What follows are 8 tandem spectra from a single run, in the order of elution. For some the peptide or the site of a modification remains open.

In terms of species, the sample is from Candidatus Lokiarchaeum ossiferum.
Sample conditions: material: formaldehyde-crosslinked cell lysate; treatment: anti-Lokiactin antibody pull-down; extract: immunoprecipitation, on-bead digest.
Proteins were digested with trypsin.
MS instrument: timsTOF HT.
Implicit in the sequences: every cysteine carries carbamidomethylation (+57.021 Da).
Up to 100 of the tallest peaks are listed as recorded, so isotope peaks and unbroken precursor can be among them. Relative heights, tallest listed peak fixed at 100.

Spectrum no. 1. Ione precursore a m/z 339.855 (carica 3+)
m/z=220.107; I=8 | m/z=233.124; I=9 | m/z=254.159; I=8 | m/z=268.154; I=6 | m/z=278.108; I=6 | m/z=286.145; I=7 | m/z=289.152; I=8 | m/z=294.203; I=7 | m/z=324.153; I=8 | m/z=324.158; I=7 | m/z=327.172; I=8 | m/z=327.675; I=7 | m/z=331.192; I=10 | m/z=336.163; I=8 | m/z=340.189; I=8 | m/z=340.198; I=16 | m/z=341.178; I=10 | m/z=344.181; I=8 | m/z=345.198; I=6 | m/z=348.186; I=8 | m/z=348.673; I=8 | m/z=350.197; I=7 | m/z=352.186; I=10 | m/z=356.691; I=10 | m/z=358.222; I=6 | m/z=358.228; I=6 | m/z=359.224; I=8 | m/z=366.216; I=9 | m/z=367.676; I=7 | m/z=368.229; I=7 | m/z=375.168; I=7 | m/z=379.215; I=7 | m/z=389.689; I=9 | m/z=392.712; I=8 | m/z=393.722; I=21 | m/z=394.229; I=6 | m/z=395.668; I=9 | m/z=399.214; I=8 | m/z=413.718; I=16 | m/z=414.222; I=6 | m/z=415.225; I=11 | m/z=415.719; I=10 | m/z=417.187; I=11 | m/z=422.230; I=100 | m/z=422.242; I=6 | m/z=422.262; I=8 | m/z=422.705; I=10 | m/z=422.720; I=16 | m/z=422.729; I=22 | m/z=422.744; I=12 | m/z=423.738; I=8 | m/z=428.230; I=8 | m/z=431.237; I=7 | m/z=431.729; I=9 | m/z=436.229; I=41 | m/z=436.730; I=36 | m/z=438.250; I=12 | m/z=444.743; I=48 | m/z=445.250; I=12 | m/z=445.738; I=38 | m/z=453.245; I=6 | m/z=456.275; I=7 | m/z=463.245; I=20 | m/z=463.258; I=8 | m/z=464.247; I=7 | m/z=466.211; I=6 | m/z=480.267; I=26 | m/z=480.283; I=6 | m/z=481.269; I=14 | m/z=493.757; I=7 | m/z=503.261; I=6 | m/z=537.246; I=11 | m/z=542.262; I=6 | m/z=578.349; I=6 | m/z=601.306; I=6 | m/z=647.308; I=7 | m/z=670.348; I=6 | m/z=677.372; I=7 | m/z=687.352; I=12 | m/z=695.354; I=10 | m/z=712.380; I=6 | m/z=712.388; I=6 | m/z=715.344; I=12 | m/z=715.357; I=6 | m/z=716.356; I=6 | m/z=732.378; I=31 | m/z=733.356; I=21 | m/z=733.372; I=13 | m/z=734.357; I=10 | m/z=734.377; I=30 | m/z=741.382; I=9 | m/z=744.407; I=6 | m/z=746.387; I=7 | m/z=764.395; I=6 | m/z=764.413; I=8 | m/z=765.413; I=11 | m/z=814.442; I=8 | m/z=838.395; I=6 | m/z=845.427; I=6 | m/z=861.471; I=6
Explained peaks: no assignments
Likeliest peptide: unassigned

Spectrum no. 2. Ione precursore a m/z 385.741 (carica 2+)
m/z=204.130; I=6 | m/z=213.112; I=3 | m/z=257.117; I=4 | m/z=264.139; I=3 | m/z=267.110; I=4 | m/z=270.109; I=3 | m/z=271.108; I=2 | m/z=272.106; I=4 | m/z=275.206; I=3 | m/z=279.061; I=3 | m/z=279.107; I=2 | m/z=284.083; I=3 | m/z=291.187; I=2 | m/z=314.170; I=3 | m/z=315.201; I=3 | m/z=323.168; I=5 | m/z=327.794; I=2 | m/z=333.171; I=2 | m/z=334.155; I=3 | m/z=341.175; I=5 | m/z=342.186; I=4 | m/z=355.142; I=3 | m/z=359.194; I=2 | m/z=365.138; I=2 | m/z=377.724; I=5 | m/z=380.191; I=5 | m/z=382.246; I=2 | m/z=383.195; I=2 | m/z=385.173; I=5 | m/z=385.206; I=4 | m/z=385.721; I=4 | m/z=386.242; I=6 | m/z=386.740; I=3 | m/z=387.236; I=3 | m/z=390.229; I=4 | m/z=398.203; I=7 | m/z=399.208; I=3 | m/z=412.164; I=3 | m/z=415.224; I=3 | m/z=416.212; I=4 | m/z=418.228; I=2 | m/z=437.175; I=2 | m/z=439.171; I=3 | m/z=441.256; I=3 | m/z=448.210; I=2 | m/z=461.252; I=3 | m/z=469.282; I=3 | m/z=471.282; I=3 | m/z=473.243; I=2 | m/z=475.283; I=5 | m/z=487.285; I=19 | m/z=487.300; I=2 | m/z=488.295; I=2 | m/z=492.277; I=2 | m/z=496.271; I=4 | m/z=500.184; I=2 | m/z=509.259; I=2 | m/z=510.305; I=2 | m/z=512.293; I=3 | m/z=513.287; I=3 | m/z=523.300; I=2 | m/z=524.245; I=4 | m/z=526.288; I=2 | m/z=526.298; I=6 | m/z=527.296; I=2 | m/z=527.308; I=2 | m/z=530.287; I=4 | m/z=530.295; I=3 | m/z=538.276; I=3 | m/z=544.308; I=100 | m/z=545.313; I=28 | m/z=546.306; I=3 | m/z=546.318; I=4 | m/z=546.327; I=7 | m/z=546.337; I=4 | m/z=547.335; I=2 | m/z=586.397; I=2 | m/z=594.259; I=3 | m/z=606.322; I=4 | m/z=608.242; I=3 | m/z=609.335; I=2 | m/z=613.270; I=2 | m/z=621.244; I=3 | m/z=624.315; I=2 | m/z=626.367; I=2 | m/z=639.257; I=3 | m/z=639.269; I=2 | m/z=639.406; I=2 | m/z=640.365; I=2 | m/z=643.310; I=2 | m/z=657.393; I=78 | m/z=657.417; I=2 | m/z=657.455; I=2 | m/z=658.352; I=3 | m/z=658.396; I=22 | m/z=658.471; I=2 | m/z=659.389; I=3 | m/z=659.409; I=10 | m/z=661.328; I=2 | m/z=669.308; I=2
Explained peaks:
ion	m/z
y2 +KK	275.206
y3 +D	390.229
y4 +P	487.285
y5 +G	544.308
y6 +L	657.393
b5	496.271
y4-18	469.282
y5-18	526.298
y5-17^2	264.139
y6-17	640.365
int GPD	270.109
int GPDK	398.203
int GPDK M+1	399.208
y5 M+1	545.313
y5 M+2	546.318
Likeliest peptide: ILGPDKK
ID confidence: very likely, 95%
Modifications: none
Formula: C35H63N9O10
Theoretical neutral mass: 769.4698 Da
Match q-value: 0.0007
Source protein: Uncharacterized protein (NEF87_002734, A0ABY6HSG6)
Order not fixed by the main ion series: none

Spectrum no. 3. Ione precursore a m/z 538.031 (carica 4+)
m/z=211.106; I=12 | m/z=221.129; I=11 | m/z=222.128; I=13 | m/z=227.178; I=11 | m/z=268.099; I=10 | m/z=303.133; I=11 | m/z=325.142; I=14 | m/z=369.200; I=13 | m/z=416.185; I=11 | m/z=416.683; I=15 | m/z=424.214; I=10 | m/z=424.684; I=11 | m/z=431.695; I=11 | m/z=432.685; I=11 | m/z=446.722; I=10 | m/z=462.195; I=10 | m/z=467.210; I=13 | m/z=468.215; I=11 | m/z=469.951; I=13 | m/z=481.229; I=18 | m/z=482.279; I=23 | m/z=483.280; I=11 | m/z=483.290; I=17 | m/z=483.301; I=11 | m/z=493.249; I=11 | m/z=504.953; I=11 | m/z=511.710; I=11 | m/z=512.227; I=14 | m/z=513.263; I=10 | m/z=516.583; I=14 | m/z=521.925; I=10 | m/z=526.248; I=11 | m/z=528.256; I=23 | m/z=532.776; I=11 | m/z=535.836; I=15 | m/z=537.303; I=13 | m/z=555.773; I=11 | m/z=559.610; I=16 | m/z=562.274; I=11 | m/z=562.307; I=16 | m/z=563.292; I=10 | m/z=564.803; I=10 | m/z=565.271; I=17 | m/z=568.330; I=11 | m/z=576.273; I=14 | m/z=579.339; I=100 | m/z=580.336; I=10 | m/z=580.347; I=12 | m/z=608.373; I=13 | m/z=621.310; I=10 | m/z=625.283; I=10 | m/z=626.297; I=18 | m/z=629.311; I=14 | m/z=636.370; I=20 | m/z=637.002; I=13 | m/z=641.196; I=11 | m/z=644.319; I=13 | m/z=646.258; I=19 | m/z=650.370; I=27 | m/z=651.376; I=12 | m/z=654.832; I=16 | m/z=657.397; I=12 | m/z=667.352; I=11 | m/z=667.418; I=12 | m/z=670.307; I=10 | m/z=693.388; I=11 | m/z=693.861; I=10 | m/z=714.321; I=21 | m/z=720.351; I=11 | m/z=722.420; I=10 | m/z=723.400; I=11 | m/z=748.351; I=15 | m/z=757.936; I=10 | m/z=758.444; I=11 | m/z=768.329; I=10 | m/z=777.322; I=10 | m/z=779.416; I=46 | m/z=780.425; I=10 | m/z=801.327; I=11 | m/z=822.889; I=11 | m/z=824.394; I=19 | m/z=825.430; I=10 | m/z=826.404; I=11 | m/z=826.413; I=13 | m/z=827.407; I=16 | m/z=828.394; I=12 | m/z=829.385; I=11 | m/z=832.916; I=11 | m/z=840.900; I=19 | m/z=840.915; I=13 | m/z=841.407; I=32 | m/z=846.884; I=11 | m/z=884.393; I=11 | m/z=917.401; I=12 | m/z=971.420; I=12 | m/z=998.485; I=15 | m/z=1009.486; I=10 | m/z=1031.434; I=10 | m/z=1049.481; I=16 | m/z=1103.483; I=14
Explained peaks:
ion	m/z
y3 +GHR	369.200
y4 +L	482.279
y5 +P	579.339
y6 +A	650.370
y7 +E	779.416
y15^2	840.900
b9^2	563.292
y5-17	562.307
b6-18	693.388
y4 M+1	483.280
y5 M+1	580.336
y5 M+1	580.347
y6 M+1	651.376
y7 M+1	780.425
y15^2 M+1	841.407
Likeliest peptide: EILINQREEGSTEAPLGHR
ID confidence: very likely, 90%
Modifications: none
Formula: C90H149N29O32
Theoretical neutral mass: 2148.0923 Da
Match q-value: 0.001
Source protein: Acetyl-coenzyme A synthetase (NEF87_003461, A0ABY6HX68)
Order not fixed by the main ion series: E1-I4, N5-E9, G10-T12, G17-R19

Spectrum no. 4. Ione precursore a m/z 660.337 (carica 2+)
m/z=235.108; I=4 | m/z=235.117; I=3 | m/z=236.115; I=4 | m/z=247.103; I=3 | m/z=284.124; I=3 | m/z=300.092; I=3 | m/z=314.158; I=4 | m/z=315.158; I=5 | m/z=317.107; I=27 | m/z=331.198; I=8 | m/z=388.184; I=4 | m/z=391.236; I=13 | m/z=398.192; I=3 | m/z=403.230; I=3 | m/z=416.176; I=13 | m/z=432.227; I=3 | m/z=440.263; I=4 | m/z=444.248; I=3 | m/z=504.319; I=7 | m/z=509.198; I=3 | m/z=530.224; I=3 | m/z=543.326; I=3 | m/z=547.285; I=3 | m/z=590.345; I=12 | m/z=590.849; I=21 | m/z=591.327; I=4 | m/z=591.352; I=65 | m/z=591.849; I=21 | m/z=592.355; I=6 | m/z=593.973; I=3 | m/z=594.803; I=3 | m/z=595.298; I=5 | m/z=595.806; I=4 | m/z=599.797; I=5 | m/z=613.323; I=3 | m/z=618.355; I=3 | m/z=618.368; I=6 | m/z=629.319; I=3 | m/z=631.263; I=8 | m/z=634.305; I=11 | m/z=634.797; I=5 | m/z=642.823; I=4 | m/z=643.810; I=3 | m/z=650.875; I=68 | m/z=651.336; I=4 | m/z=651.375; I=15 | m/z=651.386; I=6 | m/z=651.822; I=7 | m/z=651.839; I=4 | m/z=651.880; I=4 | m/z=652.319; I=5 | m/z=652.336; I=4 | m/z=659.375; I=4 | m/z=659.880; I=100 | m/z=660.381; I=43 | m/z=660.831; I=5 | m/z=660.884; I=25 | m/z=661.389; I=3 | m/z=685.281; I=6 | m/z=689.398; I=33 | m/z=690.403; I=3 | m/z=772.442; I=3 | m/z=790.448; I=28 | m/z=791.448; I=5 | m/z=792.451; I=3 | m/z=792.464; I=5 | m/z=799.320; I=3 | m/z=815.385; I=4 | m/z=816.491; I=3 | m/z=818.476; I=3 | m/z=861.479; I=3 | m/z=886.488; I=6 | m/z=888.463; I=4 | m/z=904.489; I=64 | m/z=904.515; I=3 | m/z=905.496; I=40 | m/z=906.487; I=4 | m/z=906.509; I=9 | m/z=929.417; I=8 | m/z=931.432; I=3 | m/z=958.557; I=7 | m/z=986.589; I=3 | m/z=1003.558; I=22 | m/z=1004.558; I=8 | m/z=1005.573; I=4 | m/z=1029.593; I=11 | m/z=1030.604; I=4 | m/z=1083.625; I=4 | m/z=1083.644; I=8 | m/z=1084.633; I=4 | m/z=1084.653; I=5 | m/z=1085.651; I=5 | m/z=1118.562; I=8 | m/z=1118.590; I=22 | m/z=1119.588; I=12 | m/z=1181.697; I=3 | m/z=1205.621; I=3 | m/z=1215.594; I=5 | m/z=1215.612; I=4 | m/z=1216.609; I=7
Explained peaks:
ion	m/z
y3 +MLK	391.236
y4 +I	504.319
y5 +N	618.368
y6 +A	689.398
y7 +T	790.448
y8 +N	904.489
y9 +V	1003.558
y10 +D	1118.590
y11 +S	1205.621
b3 +NSD	317.107
b4 +V	416.176
b5 +N	530.224
b6 +T	631.263
b9 +ANI	929.417
y7-18	772.442
y8-18	886.488
y11-17^2	594.803
b7-17	685.281
b8-17	799.320
a4	388.184
p-18^2	651.336
p-17^2	651.822
p-17^2 M+1	652.319
y6 M+1	690.403
y7 M+1	791.448
y7 M+2	792.451
y8 M+1	905.496
y9 M+1	1004.558
y10 M+1	1119.588
Likeliest peptide: NSDVNTANIMLK
ID confidence: near certain, 99%
Modifications: none
Formula: C54H94N16O20S
Theoretical neutral mass: 1318.6551 Da
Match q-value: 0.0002
Source protein: H(2):CoB-CoM heterodisulfide,ferredoxin reductase subunit B (NEF87_001640, A0ABY6HPB2)
Order not fixed by the main ion series: M10-K12

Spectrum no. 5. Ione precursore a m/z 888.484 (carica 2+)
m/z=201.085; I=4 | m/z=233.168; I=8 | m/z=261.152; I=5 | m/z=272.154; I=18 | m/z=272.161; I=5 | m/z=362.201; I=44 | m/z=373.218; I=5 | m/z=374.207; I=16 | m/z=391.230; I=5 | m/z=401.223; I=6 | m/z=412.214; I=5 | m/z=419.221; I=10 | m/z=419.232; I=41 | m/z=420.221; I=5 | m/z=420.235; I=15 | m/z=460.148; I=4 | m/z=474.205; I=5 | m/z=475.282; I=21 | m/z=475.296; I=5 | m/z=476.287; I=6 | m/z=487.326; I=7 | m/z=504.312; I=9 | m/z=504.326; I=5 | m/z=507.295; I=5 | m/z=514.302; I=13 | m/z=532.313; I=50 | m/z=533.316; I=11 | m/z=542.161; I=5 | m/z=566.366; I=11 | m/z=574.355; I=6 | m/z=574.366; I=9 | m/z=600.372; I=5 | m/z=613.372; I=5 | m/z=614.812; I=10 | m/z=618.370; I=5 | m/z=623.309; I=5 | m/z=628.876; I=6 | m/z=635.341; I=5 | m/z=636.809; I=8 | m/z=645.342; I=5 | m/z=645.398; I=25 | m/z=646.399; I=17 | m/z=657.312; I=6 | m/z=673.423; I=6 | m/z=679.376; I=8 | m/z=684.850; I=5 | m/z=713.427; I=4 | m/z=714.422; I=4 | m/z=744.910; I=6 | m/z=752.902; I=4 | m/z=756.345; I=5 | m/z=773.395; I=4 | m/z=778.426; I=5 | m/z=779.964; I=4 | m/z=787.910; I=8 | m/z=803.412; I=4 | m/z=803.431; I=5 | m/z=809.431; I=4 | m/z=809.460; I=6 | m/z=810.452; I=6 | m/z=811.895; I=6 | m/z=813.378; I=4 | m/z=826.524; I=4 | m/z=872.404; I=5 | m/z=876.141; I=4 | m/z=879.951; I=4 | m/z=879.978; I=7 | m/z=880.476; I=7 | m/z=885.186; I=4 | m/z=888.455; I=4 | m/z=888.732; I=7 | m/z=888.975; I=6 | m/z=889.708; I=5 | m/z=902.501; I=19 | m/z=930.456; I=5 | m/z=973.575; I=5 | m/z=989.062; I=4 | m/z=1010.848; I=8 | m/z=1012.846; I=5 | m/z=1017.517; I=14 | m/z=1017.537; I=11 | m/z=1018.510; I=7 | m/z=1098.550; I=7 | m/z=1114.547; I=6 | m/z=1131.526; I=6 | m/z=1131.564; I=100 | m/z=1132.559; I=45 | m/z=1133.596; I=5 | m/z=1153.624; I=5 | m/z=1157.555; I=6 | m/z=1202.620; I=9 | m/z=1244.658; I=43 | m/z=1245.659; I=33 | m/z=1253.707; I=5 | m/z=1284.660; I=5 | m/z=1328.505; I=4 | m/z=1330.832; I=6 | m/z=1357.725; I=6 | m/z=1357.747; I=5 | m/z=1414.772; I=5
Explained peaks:
ion	m/z
y3 +SQK	362.201
y4 +I	475.282
y5 +V	574.355
y6 +V	673.423
y8 +DN	902.501
y9 +D	1017.517
y10 +N	1131.564
y11 +L	1244.658
y12 +L	1357.725
y12^2	679.376
y13^2 +F	752.902
y14^2 +I	809.460
b3 +SAI	272.161
b4 +F	419.232
b5 +L	532.313
b6 +L	645.398
b11	1202.620
b13 +VI	1414.772
y10-17	1114.547
b4-18	401.223
b5-18	514.302
b12-17	1284.660
p-17^2	879.978
int IFLL	487.326
b4 M+1	420.235
y4 M+1	476.287
b5 M+1	533.316
b6 M+1	646.399
p-17^2 M+1	880.476
y10 M+1	1132.559
y11 M+1	1245.659
Likeliest peptide: SAIFLLNDDNVVISQK
ID confidence: near certain, 99%
Modifications: none
Formula: C79H130N20O26
Theoretical neutral mass: 1774.9465 Da
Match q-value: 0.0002
Source protein: GTP-binding protein (NEF87_000831, A0ABY6HM06)
Order not fixed by the main ion series: S1-A2, D9-N10, S14-K16

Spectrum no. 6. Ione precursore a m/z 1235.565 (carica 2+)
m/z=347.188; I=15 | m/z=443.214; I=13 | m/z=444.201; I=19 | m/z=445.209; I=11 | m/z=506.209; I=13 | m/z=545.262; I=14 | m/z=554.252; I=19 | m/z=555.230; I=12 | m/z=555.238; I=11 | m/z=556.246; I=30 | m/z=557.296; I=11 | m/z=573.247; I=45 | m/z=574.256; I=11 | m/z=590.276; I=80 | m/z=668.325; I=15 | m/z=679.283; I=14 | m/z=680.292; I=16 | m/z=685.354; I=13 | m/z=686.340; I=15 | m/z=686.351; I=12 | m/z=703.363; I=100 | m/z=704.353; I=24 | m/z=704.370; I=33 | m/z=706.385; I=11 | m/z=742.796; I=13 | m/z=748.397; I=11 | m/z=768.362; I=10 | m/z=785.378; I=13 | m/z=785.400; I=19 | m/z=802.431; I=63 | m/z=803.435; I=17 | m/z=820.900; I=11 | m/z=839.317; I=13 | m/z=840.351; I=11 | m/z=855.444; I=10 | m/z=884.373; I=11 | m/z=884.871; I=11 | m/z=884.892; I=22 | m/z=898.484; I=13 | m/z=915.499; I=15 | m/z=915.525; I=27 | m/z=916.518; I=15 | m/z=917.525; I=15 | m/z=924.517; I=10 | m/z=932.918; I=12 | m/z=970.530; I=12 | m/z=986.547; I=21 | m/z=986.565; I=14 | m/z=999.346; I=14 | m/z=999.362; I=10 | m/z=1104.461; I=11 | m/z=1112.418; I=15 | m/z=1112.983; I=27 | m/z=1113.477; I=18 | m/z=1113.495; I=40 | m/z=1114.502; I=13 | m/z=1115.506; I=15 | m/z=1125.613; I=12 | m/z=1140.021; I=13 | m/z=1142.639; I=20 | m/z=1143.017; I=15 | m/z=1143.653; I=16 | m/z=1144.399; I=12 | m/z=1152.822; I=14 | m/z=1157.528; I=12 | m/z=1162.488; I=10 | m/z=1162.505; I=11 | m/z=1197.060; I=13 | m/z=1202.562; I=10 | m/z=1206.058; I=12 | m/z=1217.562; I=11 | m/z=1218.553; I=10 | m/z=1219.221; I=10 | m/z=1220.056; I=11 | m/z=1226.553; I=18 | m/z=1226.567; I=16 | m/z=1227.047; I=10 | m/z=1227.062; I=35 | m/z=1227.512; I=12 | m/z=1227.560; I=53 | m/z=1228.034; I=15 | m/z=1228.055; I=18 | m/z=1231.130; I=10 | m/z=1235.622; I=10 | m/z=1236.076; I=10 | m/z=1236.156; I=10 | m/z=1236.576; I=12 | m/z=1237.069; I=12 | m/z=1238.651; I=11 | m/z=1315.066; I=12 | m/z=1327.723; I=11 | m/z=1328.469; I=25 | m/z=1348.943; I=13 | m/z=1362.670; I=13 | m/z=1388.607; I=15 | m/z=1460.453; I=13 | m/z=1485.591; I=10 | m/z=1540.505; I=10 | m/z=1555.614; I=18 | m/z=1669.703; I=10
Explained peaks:
ion	m/z
y3 +TNL	347.188
y5 +EN	590.276
y6 +I	703.363
y7 +V	802.431
y8 +L	915.525
y9 +A	986.547
y11 +GV	1142.639
y13 +GQ	1327.723
b6	679.283
b7 +C	839.317
b8 +C	999.346
b12	1328.469
b15 +GVA	1555.614
y4-17	444.201
y5-17	573.247
y6-18	685.354
y6-17	686.340
y7-17	785.400
y8-17	898.484
y11-17	1125.613
p-18^2	1226.553
p-17^2	1227.062
y4-17 M+1	445.209
y6 M+1	704.370
y7 M+1	803.435
p-18^2 M+1	1227.047
p-17^2 M+1	1227.560
p-17^2 M+2	1228.055
Likeliest peptide: YGCANLCCGSGQGVALVIENTNL
ID confidence: near certain, 99%
Modifications: only the fixed ones
Formula: C101H164N30O36S3
Theoretical neutral mass: 2469.1087 Da
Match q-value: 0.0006
Source protein: 3-ketoacyl-CoA thiolase (NEF87_001314, A0ABY6HRC0)
Order not fixed by the main ion series: Y1-L6, G9-S10, G11-Q12, G13-V14, E19-N20, T21-L23

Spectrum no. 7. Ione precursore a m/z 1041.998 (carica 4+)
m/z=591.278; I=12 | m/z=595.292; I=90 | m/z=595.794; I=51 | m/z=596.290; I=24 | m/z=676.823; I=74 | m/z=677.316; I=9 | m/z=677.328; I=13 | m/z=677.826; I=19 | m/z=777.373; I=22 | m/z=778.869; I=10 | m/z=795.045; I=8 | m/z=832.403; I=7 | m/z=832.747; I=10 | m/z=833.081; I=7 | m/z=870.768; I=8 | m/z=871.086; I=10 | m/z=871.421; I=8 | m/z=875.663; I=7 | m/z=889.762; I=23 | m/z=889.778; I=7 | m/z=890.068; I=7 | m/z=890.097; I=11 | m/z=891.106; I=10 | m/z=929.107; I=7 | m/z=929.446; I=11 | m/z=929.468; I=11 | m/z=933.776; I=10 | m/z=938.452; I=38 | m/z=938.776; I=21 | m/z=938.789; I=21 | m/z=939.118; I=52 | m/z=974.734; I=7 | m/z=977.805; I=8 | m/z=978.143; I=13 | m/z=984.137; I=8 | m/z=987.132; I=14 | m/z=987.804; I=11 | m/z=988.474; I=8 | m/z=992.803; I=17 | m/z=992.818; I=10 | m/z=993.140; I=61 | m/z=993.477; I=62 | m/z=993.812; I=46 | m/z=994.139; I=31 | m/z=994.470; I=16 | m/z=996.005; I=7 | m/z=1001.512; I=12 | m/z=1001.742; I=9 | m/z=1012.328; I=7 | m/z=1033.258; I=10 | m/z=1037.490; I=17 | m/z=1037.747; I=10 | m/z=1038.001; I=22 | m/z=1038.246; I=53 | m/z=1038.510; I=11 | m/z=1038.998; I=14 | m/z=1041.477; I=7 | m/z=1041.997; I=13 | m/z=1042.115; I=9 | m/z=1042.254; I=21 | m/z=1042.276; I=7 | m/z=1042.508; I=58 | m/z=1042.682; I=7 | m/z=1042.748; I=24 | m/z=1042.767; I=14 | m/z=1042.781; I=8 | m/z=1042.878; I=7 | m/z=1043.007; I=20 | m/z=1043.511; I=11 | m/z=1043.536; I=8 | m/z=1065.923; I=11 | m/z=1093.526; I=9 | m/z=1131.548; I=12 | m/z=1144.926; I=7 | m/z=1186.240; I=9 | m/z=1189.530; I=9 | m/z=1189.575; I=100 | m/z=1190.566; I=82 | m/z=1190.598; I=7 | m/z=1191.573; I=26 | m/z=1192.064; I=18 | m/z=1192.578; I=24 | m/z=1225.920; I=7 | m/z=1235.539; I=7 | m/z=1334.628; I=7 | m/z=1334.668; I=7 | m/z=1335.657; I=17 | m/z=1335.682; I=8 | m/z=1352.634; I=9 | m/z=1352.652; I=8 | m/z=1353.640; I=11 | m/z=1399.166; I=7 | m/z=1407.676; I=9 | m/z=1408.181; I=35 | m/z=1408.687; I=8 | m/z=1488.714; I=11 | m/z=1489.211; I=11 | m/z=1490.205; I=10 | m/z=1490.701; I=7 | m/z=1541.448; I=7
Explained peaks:
ion	m/z
y4	591.278
y6 +SV	777.373
y10	1189.575
y10^2	595.292
y11 +Y	1352.634
y11^2	676.823
y13^2 +GF	778.869
b22^3	832.403
b25^3 +NGF	938.452
b26^2 +Y	1488.714
b26^3	992.803
p-18^4	1037.490
p-17^4	1037.747
p^4	1041.997
y10^2 M+1	595.794
y10^2 M+2	596.290
y11^2 M+1	677.328
y11^2 M+2	677.826
b25^3 M+1	938.789
b25^3 M+2	939.118
p-17^4 M+1	1038.001
p-17^4 M+2	1038.246
p^4 M+1	1042.254
p^4 M+2	1042.508
p^4 M+3	1042.767
y11 M+1	1353.640
b26^2 M+1	1489.211
Likeliest peptide: VYTMGPPREELSSRSVSLTCMINGFYPSDISVEWEK
ID confidence: toss-up, 60%

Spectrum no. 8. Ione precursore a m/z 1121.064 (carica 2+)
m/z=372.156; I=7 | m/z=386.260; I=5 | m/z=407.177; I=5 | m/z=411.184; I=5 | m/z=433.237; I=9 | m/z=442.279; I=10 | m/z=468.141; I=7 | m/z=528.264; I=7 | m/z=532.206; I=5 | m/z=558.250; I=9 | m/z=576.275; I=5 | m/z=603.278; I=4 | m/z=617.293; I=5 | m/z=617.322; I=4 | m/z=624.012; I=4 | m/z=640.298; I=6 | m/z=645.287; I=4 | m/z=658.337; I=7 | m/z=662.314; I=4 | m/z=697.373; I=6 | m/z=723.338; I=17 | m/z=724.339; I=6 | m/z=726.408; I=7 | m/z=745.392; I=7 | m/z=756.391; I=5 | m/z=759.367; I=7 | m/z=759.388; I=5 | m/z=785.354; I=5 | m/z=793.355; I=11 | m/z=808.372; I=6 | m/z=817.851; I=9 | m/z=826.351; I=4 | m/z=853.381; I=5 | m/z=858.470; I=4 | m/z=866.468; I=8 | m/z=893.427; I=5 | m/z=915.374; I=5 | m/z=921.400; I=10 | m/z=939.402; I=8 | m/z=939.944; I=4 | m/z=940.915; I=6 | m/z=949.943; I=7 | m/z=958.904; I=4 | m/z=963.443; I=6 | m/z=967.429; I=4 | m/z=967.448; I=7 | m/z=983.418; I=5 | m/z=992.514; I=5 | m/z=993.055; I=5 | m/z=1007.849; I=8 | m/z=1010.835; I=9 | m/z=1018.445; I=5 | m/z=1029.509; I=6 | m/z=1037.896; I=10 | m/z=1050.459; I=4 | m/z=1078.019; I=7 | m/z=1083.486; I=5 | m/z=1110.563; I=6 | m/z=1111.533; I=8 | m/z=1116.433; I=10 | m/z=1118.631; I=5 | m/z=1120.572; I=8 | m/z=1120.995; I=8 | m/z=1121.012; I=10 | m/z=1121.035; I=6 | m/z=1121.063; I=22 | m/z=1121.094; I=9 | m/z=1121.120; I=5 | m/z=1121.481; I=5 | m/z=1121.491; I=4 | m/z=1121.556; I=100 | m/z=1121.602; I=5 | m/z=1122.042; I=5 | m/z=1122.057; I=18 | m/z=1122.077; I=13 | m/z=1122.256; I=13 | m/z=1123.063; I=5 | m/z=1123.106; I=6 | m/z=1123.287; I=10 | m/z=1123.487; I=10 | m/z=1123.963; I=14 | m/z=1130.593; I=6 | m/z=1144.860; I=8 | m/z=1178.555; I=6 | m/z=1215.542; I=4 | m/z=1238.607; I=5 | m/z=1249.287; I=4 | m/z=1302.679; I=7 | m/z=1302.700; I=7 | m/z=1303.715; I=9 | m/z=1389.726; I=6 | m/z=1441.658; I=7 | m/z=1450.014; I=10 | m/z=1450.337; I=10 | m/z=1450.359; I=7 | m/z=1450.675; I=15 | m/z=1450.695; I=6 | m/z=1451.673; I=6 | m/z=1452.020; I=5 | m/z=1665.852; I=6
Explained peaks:
ion	m/z
y4	442.279
y7 +TSE	759.388
y8 +V	858.470
y10 +LF	1118.631
y12 +PS	1302.700
y13 +S	1389.726
y15 +FE	1665.852
b5	576.275
b6 +F	723.338
b8 +ES	939.402
b10 +PS	1123.487
b5-18	558.250
b8-18	921.400
b9-18	1018.445
p^2	1121.063
b6 M+1	724.339
Likeliest peptide: IAFEDFESPSLFVTSEGIPR
ID confidence: very likely, 90%
Modifications: none
Formula: C103H153N23O33
Theoretical neutral mass: 2240.1001 Da
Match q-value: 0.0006
Source protein: Glycoside hydrolase family 38 central domain-containing protein (NEF87_001227, A0ABY6HN65)
Order not fixed by the main ion series: I1-D5, P9-S10, L11-F12, T14-E16, G17-R20